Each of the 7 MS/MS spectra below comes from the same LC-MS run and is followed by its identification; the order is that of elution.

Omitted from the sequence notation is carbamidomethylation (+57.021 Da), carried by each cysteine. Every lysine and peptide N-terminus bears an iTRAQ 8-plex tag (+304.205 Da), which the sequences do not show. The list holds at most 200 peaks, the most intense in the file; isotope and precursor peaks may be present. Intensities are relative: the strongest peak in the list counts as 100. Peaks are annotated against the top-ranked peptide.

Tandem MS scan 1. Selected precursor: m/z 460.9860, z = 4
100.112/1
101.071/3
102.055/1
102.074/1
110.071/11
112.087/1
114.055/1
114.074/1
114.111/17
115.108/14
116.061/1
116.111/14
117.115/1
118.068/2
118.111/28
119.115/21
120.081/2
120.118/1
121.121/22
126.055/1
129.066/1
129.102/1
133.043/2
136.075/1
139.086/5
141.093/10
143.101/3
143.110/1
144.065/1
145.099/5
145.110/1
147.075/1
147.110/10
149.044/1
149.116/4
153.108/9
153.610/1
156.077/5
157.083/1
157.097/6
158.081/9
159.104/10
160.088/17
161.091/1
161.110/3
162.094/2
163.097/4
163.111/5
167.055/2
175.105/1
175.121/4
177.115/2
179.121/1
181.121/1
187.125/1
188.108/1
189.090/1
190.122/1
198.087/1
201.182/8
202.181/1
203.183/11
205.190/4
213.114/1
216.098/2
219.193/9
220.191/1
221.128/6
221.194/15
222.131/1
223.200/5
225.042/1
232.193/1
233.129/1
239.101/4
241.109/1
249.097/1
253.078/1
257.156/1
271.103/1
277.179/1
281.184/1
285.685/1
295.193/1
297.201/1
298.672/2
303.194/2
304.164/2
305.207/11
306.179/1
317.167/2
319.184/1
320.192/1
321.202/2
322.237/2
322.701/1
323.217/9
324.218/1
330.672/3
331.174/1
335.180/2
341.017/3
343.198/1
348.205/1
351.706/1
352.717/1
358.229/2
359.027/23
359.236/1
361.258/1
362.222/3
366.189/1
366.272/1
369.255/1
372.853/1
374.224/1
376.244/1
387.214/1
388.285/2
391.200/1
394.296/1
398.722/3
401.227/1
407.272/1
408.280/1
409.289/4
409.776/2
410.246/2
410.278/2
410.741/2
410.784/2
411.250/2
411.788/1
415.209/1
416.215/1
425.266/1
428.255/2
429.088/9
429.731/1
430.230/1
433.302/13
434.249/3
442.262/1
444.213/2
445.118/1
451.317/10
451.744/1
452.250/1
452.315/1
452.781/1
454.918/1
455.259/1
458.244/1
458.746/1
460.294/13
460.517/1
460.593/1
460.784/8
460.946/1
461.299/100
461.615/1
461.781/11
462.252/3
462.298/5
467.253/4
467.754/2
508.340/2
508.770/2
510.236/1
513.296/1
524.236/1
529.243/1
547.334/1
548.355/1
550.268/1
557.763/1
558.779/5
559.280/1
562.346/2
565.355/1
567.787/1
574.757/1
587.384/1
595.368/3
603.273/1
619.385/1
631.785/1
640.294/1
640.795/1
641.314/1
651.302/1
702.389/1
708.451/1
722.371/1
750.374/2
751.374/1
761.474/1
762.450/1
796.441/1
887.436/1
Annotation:
  118.111 reporter
  121.121 reporter
  119.115 reporter
  114.111 reporter
  116.111 reporter
  115.108 reporter
  110.071 immonium H
  451.317 y1
  101.071 immonium Q
  434.249 b1
  444.213 b5^2
  750.374 b4
  562.346 y2-17
  133.043 immonium C(cam)
  524.236 b6^2
  102.055 immonium E
  603.273 b8^2
  120.118 reporter
  651.302 b3
  117.115 reporter
  631.785 b9^2
  751.374 b4 isotope
  574.757 b7^2
  887.436 b5
Best hit: ECGVHCTGGQK (90%)
Molecular formula: C61[13C]14H125N23[15N]2O24S2
Precursor neutral mass: 1839.915 Da
Stretches of unproven order: C2-G3

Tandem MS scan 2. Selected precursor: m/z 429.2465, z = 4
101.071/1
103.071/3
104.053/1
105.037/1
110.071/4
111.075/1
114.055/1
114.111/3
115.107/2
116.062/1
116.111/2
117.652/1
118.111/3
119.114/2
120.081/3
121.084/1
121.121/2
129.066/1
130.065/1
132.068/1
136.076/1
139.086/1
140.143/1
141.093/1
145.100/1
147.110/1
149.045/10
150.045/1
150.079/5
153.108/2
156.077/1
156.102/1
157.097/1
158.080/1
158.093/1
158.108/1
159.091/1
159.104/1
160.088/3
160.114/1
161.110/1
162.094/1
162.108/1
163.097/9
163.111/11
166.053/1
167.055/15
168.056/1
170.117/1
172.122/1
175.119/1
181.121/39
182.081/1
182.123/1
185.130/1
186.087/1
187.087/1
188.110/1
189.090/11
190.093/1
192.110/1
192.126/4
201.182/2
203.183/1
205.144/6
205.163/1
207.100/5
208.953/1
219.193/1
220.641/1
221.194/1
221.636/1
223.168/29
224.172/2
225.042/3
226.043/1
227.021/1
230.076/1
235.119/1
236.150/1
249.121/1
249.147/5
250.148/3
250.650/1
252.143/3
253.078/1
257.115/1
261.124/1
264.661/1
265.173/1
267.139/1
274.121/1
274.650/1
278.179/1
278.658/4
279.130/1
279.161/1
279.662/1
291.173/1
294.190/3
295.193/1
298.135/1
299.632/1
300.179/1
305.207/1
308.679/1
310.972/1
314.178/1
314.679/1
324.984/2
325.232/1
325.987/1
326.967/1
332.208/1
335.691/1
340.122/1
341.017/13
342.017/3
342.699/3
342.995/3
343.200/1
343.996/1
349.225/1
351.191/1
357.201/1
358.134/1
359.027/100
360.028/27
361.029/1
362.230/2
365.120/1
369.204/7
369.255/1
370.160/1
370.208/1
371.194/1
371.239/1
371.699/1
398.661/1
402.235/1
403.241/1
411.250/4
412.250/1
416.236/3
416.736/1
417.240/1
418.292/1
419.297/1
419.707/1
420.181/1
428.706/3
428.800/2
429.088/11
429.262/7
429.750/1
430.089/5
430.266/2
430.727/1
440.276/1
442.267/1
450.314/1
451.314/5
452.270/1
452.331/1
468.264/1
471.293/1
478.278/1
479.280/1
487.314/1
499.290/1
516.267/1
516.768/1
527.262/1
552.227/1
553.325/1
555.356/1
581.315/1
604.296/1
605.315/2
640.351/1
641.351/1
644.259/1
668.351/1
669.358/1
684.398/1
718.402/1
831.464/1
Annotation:
  451.314 y1
  110.071 immonium H
  416.236 b4^2
  118.111 reporter
  114.111 reporter
  342.699 b3^2
  116.111 reporter
  115.107 reporter
  121.121 reporter
  119.114 reporter
  416.736 b4^2 isotope
  442.267 b1
  104.053 immonium M
  278.179 b2^2
  516.267 b6-18^2
  516.768 b6-18^2 isotope
  684.398 b3
  343.200 b3^2 isotope
  111.075 immonium H isotope
  831.464 b4
  221.636 b1^2
  555.356 b2
  417.240 b4^2 2nd isotope
Best hit: HLEFMSTIK (90%)
Molecular formula: C64[13C]14H128N18[15N]2O20S
Precursor neutral mass: 1712.957 Da
Stretches of unproven order: M5-I8

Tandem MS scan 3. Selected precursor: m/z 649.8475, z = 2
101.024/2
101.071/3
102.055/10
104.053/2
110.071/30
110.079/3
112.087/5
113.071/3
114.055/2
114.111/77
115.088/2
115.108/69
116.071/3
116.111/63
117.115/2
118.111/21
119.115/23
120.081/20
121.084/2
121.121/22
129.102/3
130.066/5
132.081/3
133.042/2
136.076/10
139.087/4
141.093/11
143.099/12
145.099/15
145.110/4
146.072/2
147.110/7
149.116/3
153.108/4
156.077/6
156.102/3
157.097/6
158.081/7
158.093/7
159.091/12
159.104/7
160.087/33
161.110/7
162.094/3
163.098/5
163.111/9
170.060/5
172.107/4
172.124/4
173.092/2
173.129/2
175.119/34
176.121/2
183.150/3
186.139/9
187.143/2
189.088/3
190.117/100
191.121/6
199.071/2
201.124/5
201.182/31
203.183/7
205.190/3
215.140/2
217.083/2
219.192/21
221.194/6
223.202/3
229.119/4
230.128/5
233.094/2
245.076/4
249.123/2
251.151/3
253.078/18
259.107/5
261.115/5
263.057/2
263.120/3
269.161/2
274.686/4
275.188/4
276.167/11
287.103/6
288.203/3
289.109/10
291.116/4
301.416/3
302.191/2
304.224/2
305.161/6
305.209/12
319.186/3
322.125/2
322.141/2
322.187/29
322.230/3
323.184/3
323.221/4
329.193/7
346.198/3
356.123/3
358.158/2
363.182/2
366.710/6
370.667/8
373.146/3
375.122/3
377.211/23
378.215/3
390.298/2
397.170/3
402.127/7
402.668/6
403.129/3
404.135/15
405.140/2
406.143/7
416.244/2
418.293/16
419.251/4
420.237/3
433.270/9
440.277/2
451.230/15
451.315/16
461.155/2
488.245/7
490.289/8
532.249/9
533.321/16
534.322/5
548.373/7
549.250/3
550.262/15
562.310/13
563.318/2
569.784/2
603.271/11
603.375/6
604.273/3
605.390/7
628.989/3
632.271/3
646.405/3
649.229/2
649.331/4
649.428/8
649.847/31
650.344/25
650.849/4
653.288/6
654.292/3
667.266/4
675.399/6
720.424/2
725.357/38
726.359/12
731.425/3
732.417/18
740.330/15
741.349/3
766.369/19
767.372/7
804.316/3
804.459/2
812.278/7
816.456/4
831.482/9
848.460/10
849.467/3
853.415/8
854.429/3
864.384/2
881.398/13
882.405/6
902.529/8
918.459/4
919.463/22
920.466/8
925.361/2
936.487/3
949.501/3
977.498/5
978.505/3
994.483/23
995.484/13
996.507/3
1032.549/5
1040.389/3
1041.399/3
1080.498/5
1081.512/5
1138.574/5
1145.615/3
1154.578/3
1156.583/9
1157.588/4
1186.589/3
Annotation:
  114.111 reporter
  115.108 reporter
  116.111 reporter
  175.119 y1
  649.847 p^2
  322.187 y2
  650.344 p^2 isotope
  119.115 reporter
  121.121 reporter
  118.111 reporter
  766.369 y6
  533.321 b2
  418.293 b1
  451.230 y3
  881.398 y7
  102.055 immonium E
  848.460 b5
  767.372 y6 isotope
  158.093 y1-17
  882.405 y7 isotope
  305.161 y2-17
  653.288 y5
  977.498 b6
  534.322 b2 isotope
  112.087 immonium R-17
  650.849 p^2 2nd isotope
  646.405 b3
  978.505 b6 isotope
  849.467 b5 isotope
  654.292 y5 isotope
  117.115 reporter
  390.298 a1
  864.384 y7-17
  176.121 y1 isotope
Best hit: LDISDEFR (98%)
Molecular formula: C50[13C]7H91N14[15N]O19
Precursor neutral mass: 1297.680 Da
Stretches of unproven order: S4-D5
Likely interfering peptide: QELEDILHDM[Oxidation]ETR (3+), giving y2 276.167, b2 562.310, y5 667.266, b3 675.399, b5 919.463, b6 1032.549

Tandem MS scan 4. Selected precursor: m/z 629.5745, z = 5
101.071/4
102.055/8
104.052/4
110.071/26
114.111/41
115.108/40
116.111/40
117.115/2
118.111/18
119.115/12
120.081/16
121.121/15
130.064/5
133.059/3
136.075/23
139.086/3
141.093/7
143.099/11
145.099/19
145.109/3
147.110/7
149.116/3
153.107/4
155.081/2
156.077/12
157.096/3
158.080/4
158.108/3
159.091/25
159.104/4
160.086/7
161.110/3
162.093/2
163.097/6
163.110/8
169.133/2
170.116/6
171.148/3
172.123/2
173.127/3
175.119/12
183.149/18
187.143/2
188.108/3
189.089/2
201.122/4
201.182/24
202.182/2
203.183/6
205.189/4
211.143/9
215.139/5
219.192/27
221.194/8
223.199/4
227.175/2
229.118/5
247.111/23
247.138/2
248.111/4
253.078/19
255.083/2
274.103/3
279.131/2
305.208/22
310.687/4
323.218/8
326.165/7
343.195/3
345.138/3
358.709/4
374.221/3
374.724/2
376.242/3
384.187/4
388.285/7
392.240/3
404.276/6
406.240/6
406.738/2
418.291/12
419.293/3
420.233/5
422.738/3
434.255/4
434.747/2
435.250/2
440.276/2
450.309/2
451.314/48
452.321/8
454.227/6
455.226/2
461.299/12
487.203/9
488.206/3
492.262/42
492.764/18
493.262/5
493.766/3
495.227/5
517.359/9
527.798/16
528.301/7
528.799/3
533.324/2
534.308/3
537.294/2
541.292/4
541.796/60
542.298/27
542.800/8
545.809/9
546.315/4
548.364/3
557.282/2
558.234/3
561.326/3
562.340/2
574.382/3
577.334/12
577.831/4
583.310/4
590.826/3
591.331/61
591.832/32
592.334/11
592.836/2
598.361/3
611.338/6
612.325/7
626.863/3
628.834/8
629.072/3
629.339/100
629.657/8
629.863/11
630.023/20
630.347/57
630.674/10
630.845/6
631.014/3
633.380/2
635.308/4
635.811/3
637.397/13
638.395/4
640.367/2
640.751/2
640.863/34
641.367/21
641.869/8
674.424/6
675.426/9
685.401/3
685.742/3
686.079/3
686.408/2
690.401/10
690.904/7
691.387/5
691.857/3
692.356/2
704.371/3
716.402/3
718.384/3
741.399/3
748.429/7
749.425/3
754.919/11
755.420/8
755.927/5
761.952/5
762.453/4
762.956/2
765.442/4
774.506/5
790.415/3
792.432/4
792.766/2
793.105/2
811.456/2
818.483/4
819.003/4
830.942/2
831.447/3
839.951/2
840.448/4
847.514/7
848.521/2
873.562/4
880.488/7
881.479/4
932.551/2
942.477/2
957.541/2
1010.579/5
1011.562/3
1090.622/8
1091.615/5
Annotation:
  591.331 b9^2
  541.796 b8^2
  451.314 y1
  492.262 b7^2
  114.111 reporter
  116.111 reporter
  115.108 reporter
  640.863 b10^2
  591.832 b9^2 isotope
  542.298 b8^2 isotope
  110.071 immonium H
  159.091 immonium W
  641.367 b10^2 isotope
  183.149 PI-28 internal
  118.111 reporter
  492.764 b7^2 isotope
  121.121 reporter
  637.397 y2
  119.115 reporter
  592.334 b9^2 2nd isotope
  754.919 b12^2
  690.401 b11^2
  545.809 y6^2
  211.143 PI internal
  641.869 b10^2 2nd isotope
  542.800 b8^2 2nd isotope
  1090.622 y6
  755.420 b12^2 isotope
  102.055 immonium E
  452.321 y1 isotope
  748.429 y3-17
  690.904 b11^2 isotope
  880.488 y4
  674.424 b4
  454.227 PIDQ internal
  406.240 b5^2
  229.118 VE internal
  755.927 b12^2 2nd isotope
  761.952 y7^2
  493.262 b7^2 2nd isotope
  310.687 y2-17^2
  101.071 immonium Q
  201.122 VE-28 internal
  762.453 y7^2 isotope
  546.315 y6^2 isotope
  765.442 y3
  561.326 b3
  685.401 b14^3
  493.766 b7^2 3rd isotope
  533.324 a3
  434.747 b6^2
  435.250 b6^2 isotope
  762.956 y7^2 2nd isotope
  811.456 b5
  406.738 b5^2 isotope
  455.226 PIDQ internal isotope
  537.294 y6-17^2
  932.551 y10^2
  592.836 b9^2 3rd isotope
  117.115 reporter
Best hit: NAALHGDVVVVEIKPIDQWK (99%)
Molecular formula: C123[13C]21H235N36[15N]3O38
Precursor neutral mass: 3142.836 Da
Stretches of unproven order: N1-A3, P15-I16

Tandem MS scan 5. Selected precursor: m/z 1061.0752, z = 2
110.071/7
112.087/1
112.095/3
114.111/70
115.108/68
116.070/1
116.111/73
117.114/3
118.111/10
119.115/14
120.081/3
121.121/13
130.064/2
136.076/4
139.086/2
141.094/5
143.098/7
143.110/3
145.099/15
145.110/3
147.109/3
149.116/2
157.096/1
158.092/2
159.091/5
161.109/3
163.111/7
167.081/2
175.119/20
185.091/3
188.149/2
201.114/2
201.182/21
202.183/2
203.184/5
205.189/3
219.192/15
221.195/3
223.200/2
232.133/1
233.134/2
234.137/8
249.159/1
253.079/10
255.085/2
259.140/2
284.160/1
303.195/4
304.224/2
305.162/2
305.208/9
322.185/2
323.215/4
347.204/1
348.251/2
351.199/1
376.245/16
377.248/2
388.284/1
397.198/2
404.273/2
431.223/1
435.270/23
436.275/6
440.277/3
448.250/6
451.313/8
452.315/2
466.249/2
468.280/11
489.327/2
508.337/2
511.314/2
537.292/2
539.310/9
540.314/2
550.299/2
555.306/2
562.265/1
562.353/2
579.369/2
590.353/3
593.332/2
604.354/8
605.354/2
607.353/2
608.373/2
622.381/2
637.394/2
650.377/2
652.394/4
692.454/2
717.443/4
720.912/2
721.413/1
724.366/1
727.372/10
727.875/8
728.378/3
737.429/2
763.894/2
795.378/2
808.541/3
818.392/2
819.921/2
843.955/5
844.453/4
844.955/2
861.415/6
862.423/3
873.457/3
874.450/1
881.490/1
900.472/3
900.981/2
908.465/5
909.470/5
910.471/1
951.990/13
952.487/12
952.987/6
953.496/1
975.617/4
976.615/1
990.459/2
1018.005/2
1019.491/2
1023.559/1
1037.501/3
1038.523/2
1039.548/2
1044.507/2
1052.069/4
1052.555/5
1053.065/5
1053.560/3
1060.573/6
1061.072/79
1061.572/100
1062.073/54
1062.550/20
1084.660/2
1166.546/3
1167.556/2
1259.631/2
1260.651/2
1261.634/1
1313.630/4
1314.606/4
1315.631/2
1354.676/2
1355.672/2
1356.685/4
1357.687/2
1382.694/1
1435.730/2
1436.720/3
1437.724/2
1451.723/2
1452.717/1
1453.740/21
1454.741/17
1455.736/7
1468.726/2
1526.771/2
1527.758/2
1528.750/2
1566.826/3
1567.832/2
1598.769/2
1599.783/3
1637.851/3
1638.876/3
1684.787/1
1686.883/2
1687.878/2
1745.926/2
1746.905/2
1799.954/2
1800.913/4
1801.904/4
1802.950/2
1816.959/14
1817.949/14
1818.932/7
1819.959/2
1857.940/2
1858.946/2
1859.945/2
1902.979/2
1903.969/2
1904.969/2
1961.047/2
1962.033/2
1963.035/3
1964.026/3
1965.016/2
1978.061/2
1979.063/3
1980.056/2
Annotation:
  116.111 reporter
  114.111 reporter
  115.108 reporter
  435.270 y3
  175.119 y1
  376.245 b1
  119.115 reporter
  121.121 reporter
  118.111 reporter
  436.275 y3 isotope
  1052.555 p-17^2
  1053.065 p-17^2 isotope
  908.465 y7
  843.955 b9^2
  909.470 y7 isotope
  1313.630 y10
  844.453 b9^2 isotope
  1052.069 p-18^2
  1037.501 y8
  808.541 b2
  1053.560 p-17^2 2nd isotope
  1166.546 y9
  117.114 reporter
  873.457 y11^2
  322.185 y2
  795.378 y6
  1167.556 y9 isotope
  844.955 b9^2 2nd isotope
  305.162 y2-17
  1686.883 b9
  550.299 y4
  1745.926 y11
  158.092 y1-17
  1687.878 b9 isotope
  377.248 b1 isotope
  720.912 b7^2
  1084.660 b4
  1799.954 b10
  1019.491 y8-18
  348.251 a1
  721.413 b7^2 isotope
  112.087 immonium R-17
  910.471 y7 2nd isotope
Best hit: AKFEELNMDLFR (90%)
Molecular formula: C82[13C]14H153N23[15N]2O26S
Precursor neutral mass: 2120.136 Da
Stretches of unproven order: none

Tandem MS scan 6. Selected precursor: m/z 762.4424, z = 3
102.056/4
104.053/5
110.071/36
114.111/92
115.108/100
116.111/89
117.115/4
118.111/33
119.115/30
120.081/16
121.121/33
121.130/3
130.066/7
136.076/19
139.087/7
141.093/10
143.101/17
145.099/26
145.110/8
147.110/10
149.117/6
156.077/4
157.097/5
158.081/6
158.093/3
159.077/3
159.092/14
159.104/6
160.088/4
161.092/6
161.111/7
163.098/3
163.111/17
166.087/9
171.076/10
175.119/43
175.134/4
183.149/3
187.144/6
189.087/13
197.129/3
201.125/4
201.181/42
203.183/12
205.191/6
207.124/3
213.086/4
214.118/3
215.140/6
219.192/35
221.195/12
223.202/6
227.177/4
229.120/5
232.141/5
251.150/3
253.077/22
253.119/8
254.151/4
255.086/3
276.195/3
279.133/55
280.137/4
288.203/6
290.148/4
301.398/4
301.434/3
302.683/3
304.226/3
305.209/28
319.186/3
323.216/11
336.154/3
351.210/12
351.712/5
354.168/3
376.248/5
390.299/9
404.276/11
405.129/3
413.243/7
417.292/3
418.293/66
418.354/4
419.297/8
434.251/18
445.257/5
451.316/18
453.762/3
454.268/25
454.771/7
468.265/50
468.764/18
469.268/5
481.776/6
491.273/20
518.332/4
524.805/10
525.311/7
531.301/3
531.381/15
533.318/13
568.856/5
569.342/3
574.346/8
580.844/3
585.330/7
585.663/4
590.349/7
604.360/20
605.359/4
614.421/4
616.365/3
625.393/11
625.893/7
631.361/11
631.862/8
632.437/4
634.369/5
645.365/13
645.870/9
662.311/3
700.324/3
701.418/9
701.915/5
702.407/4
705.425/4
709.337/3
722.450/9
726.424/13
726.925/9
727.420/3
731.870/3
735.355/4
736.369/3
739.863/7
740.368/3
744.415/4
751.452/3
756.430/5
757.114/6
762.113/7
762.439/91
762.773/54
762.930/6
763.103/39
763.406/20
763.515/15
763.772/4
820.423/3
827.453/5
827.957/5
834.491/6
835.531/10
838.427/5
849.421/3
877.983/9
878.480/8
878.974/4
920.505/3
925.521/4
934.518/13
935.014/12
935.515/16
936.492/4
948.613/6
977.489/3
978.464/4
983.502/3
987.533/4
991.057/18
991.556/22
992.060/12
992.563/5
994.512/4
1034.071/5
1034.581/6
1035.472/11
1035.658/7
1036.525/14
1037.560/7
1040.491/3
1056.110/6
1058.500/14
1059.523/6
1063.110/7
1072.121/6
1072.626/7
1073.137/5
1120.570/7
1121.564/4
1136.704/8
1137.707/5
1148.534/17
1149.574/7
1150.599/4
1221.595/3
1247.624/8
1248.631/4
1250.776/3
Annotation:
  115.108 reporter
  114.111 reporter
  116.111 reporter
  418.293 b1
  175.119 y1
  118.111 reporter
  121.121 reporter
  119.115 reporter
  935.515 y14^2 2nd isotope
  531.381 b2
  934.518 y14^2
  726.424 y10^2
  935.014 y14^2 isotope
  625.393 y8^2
  835.531 y4
  877.983 y13^2
  726.925 y10^2 isotope
  722.450 y3
  390.299 a1
  1136.704 y7
  878.480 y13^2 isotope
  419.297 b1 isotope
  625.893 y8^2 isotope
  1035.658 y6
  1056.110 b14^2
  834.491 b5
  948.613 y5
  568.856 y7^2
  1137.707 y7 isotope
  827.957 y12^2 isotope
  827.453 y12^2
  756.430 p-18^3
  614.421 b3-18
  290.148 y2
  632.437 b3
  117.115 reporter
  878.974 y13^2 2nd isotope
  925.521 y14-18^2
  705.425 y3-17
  518.332 y6^2
  158.093 y1-17
  405.129 SDSD internal
  727.420 y10^2 2nd isotope
Best hit: ILTSDSDLTSLIKDR (99%)
Molecular formula: C85[13C]14H173N25[15N]2O33
Precursor neutral mass: 2284.305 Da
Stretches of unproven order: S4-D5, S6-D7

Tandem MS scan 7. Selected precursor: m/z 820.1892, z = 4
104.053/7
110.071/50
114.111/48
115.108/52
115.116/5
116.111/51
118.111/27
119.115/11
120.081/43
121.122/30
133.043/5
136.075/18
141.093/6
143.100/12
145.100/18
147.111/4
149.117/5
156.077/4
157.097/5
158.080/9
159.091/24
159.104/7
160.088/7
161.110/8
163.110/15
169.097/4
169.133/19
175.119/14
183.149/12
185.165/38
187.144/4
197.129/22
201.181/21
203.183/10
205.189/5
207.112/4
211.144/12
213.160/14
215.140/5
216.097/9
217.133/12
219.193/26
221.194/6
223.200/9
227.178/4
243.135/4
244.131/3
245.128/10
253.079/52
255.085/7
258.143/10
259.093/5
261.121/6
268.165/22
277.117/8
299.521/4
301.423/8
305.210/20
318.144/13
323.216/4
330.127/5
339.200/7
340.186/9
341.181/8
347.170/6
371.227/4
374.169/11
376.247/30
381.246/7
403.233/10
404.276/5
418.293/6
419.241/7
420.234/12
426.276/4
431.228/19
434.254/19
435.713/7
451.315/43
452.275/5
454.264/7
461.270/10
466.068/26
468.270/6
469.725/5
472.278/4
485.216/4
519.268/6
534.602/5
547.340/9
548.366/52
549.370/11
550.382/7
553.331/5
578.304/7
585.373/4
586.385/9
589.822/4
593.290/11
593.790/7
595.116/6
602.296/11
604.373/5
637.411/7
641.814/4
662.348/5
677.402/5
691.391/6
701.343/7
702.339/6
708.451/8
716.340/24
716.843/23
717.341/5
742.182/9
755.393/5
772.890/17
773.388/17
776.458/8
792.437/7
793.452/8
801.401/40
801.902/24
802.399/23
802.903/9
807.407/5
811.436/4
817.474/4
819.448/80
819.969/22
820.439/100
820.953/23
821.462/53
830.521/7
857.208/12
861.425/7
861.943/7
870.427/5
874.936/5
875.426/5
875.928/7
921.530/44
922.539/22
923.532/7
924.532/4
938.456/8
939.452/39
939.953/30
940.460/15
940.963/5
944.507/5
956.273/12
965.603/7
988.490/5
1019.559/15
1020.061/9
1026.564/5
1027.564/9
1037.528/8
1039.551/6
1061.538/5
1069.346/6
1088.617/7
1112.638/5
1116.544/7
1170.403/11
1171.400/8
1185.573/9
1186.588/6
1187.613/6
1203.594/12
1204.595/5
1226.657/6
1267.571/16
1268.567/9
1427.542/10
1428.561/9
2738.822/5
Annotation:
  115.108 reporter
  548.366 y2
  116.111 reporter
  110.071 immonium H
  114.111 reporter
  921.530 y5
  451.315 y1
  801.401 b12^2
  939.452 b14^2
  939.953 b14^2 isotope
  121.122 reporter
  118.111 reporter
  716.340 b10^2
  801.902 b12^2 isotope
  802.399 b12^2 2nd isotope
  716.843 b10^2 isotope
  268.165 PVA internal
  922.539 y5 isotope
  305.210 tag ion
  431.228 FVSP internal
  773.388 b11^2 isotope
  772.890 b11^2
  940.460 b14^2 2nd isotope
  420.234 b1
  1203.594 b8
  602.296 b8^2
  549.370 y2 isotope
  593.290 b8-18^2
  119.115 reporter
  374.169 FEP internal
  461.270 y5^2
  1185.573 b8-18
  802.903 b12^2 3rd isotope
  1037.528 b16^2
  1116.544 b7
  435.713 b5^2
  381.246 PVAL internal
  593.790 b8-18^2 isotope
  104.053 immonium M
  870.427 b5
  677.402 y3
  874.936 b13^2
  940.963 b14^2 3rd isotope
  755.393 b4
  1204.595 b8 isotope
  717.341 b10^2 2nd isotope
  115.116 reporter
  641.814 b9-18^2
Best hit: DTPHDFVSPMLGFEPVALVPFEPK (99%)
Molecular formula: C140[13C]14H233N33[15N]2O41S
Precursor neutral mass: 3276.728 Da
Stretches of unproven order: T2-H4, F6-V7, P9-M10, P15-V16, A17-V19, P20-F21
Likely interfering peptide: ATENSMVDDLISGIASVK (3+), giving y2 550.382, y3 637.411, y4 708.451, b5 807.407, b6 938.456, b9 1267.571

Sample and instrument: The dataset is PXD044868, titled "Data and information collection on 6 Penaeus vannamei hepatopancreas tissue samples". Organism: Penaeus vannamei. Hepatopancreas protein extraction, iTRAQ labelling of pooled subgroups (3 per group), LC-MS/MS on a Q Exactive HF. Proteolytic enzyme: trypsin. The experiment used Q Exactive HF as its mass spectrometer.